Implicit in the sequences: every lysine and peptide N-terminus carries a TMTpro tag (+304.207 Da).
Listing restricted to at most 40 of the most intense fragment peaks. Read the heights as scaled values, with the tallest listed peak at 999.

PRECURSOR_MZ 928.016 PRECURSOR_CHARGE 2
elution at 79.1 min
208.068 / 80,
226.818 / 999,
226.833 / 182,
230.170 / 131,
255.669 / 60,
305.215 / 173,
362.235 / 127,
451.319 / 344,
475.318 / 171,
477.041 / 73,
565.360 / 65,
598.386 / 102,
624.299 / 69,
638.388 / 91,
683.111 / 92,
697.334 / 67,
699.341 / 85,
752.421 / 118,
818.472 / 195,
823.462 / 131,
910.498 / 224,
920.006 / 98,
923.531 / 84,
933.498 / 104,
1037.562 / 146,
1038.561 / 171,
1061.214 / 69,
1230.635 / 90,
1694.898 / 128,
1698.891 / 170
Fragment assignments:
451.319 → y1
818.472 → y4
305.215 → tag ion
475.318 → b2
1038.561 → b7 13C
1037.562 → b7
823.462 → b5
362.235 → b1
752.421 → b4
933.498 → y5
598.386 → y2
638.388 → b3
Possible peptides:
#1 GIYNAVDGYFK (very strong, 99%)
Mods: only the fixed ones
Elemental formula: C75[13C]14H133N15[15N]4O23
Monoisotopic mass: 1854.0173 Da
Backbone bonds with an ion: 9 of 10
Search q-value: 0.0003
Protein: PNPLA domain-containing protein (Bd3882, Q6MGP2)
Protein positions: 316-326
Species: Bdellovibrio bacteriovorus
Measured neutral mass: 1854.017 Da
Residues the ladder does not order: G8-Y9

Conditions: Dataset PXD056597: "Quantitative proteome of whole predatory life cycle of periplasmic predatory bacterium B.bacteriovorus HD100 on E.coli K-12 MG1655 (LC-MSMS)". Organism: Bdellovibrio bacteriovorus HD100. enzyme=trypsin. These spectra were measured on Orbitrap Fusion Lumos.